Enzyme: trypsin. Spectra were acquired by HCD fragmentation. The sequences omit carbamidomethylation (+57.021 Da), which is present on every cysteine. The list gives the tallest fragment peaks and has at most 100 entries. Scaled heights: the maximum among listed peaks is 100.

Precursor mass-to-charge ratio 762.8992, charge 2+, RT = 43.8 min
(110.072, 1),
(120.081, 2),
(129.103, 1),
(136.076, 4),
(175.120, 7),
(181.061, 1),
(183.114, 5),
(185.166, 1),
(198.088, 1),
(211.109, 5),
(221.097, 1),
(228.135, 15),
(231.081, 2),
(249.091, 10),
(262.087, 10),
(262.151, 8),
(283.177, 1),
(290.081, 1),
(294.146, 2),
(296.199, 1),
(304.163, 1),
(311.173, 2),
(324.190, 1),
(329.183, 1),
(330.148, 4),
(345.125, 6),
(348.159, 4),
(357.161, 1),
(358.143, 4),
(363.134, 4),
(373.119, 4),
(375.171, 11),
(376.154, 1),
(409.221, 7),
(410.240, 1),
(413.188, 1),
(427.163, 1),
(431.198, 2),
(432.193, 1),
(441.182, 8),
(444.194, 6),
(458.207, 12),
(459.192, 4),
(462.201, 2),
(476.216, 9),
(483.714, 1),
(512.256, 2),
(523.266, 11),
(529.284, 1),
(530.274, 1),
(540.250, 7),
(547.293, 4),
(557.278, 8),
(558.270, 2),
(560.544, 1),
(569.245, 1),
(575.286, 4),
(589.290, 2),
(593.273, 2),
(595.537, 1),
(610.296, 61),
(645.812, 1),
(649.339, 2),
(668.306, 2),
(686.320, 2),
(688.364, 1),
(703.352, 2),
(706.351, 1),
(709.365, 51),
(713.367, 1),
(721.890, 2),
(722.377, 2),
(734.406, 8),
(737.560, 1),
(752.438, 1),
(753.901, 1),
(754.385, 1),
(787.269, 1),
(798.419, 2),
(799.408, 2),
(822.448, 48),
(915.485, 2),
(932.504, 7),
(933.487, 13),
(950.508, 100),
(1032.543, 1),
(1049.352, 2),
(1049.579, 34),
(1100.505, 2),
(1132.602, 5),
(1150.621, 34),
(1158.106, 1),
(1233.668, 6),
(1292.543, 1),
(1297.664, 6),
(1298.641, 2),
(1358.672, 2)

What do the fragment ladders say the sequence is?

Precursor at m/z 762.8992 and 2+, hence neutral mass 1523.784 Da.

The y ladder begins at 19.018 (water plus a proton) and is read from the C-terminus:
y1 175.120: +156.102 = R
y2 262.151: +87.031 = S
y3 409.221: +147.070 = F
y4 523.266: +114.045 = N
y5 610.296: +87.030 = S
y6 709.365: +99.069 = V
y7 822.448: +113.083 = L/I
y8 950.508: +128.060 = Q
y9 1049.579: +99.071 = V
y10 1150.621: +101.042 = T
y11 1297.664: +147.043 = M(+15.99)
What is left from the last y ion to MH+: 227.13 = perhaps A + R, or L/I + N, or Q + V (order unknown)

The b ions, taken from the N-terminus, build up from a proton (1.007):
b2 228.135: +227.128 = perhaps A + R, or L/I + N, or Q + V (order unknown)
b3 375.171: +147.036 = M(+15.99)
b4 476.216: +101.045 = T
b5 575.286: +99.070 = V
b6 703.352: +128.066 = Q

These steps get as far as (227.128 Da)M[Oxidation]TVQLVSNFSR, leaving the gaps open. L stands for leucine or isoleucine, which have the same mass.

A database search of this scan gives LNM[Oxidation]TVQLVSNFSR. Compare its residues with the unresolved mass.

LN accounts for the 227.128 gap (calc. 227.127).
Whole peptide: calculated 1523.777 Da, measured 1523.784.

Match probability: 0.99
Marked peaks: 175.12 y1, 262.15 y2, 409.22 y3, 523.27 y4, 610.30 y5, 709.37 y6, 822.45 y7, 950.51 y8, 1049.58 y9, 1150.62 y10, 1297.66 y11, 649.34 y11^2+, 706.35 y12^2+, 228.14 b2, 375.17 b3, 476.22 b4, 575.29 b5, 703.35 b6, 593.27 y5-NH3, 932.50 y8-H2O, 933.49 y8-NH3, 1032.54 y9-NH3, 1132.60 y10-H2O, 1233.67 y11-CH4SO, 211.11 b2-NH3, 311.17 b3-CH4SO, 357.16 b3-H2O, 358.14 b3-NH3, 458.21 b4-H2O, 459.19 b4-NH3, 557.28 b5-H2O, 686.32 b6-NH3, 752.44 b7-CH4SO, 798.42 b7-H2O, 799.41 b7-NH3, 547.29 a5, 753.90 parent-H2O^2+, 754.39 parent-NH3^2+, 221.10 internal M[Oxidation]T-CO, 231.08 internal M[Oxidation]T-H2O, 249.09 internal M[Oxidation]T, 262.09 internal NM[Oxidation], 329.18 internal TVQ, 330.15 internal M[Oxidation]TV-H2O, 345.13 internal NM[Oxidation]T-H2O, 348.16 internal M[Oxidation]TV, 363.13 internal NM[Oxidation]T, 462.20 internal NM[Oxidation]TV, 120.08 immonium F